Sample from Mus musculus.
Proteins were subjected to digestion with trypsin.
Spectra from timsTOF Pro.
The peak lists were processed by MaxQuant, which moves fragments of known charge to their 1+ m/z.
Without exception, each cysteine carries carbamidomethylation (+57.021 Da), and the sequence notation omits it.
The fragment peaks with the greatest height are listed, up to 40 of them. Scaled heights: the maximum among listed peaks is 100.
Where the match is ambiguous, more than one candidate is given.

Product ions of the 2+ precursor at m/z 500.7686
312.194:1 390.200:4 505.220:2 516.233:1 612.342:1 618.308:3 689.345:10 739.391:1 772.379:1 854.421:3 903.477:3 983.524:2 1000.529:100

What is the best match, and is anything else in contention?
PK[+86.0368]AIDQDK (prob. 90%)

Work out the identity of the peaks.
y3 = 390.200; y4 = 505.220; y5 = 618.308; y6 = 689.345; y7 = 903.477; b2 = 312.194; b6 = 739.391; b7 = 854.421; precursor = 1000.529

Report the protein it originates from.
Glycine N-acyltransferase (Glyat, Q91XE0), residues 160 to 167.